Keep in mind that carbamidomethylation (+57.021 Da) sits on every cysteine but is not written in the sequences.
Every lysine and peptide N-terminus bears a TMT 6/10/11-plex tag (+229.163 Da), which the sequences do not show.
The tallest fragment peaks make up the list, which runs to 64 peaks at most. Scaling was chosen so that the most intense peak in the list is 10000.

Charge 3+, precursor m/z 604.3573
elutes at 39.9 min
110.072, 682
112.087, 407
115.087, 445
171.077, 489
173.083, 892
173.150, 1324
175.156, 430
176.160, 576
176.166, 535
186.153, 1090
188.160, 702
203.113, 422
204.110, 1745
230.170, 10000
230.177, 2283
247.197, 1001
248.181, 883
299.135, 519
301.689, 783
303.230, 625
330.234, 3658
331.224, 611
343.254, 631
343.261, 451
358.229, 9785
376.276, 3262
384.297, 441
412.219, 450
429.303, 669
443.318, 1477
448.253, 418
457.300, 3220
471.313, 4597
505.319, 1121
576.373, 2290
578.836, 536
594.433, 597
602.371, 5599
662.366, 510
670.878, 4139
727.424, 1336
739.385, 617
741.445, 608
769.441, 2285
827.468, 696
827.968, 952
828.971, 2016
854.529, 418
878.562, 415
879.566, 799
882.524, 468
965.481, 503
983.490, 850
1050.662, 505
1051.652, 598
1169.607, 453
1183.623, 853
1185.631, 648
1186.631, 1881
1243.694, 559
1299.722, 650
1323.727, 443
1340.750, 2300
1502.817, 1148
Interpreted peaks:
112.087  R-17 immonium
230.170  whole tag
299.135  internal PSGG
301.689  y3^2
330.234  a1
358.229  b1
376.276  y1
412.219  internal PSGGL
443.318  a2
471.313  b2
505.319  y2
578.836  y9^2
602.371  y3
662.366  y11-17^2
670.878  y11^2
727.424  y12^2
741.445  y4-17
769.441  b6
854.529  a7
882.524  b7
1243.694  y10
1323.727  y11-17
1340.750  y11
ID: QLPSGGLNGRPEK
Reliability: 0.99
PTMs: only the fixed ones
Calculated mass: 1810.0467 Da
Precursor mass error: +1.9 ppm
Explained intensity: 60%
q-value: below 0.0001
From protein: Geranylgeranyl transferase type-2 subunit beta (RABGGTB, P53611)
Protein's organism: Homo sapiens
Residues whose order the peaks leave open: N8-R10

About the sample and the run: The origin of the sample is Homo sapiens. Experimental condition: run type: fraction series; material: cells; fraction: 6. The digest was prepared with trypsin. Mass spectrometer Q Exactive HF, fragmentation HCD.